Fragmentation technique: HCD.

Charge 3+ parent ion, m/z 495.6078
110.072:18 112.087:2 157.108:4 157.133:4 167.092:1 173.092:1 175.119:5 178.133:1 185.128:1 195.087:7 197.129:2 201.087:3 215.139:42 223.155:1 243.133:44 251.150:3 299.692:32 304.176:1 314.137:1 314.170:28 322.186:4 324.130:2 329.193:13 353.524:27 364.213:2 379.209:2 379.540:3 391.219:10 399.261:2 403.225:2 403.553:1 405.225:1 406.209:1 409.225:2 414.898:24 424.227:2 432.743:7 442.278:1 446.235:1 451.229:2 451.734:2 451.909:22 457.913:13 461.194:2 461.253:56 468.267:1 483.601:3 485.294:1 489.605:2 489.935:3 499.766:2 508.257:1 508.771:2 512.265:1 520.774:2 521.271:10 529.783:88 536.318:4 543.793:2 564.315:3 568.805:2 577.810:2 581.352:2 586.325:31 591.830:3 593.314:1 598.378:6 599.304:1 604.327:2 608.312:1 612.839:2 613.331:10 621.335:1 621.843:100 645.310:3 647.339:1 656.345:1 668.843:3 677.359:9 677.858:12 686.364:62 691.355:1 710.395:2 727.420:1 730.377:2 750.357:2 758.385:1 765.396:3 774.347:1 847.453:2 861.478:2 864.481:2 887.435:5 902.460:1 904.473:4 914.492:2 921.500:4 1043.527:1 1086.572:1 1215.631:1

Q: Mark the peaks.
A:
110.072,H immonium
112.087,R-NH3 immonium
157.108,y1-H2O
157.133,internal AL-CO
167.092,internal HG-CO
173.092,internal EA-CO
175.119,y1
185.128,internal AL
195.087,internal HG
201.087,internal EA
215.139,a2
223.155,internal LH-CO
243.133,b2
251.150,internal LH
299.692,y5++
314.170,b3
322.186,internal ALH
324.130,internal GHE
329.193,y3
364.213,y6++
379.209,internal ALHG
391.219,y10+++
414.898,y11+++
424.227,y7-NH3++
432.743,y7++
451.229,internal EALH
457.913,y12+++
461.253,y8++
468.267,y4-NH3
485.294,y4
489.605,precursor-H2O+++
489.935,precursor-NH3+++
520.774,y9-H2O++
521.271,y9-NH3++
529.783,y9++
536.318,a5
564.315,b5
577.810,y10-NH3++
581.352,y5-NH3
586.325,y10++
598.378,y5
612.839,y11-H2O++
613.331,y11-NH3++
621.335,b6
621.843,y11++
647.339,b12-NH3++
677.359,y12-H2O++
677.858,y12-NH3++
686.364,y12++
710.395,y6-NH3
727.420,y6
847.453,y7-NH3
864.481,y7
887.435,b8
904.473,y8-NH3
921.500,y8

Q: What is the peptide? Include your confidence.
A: IEALHGHELRPGR
Reliability: 0.99
Close rivals: none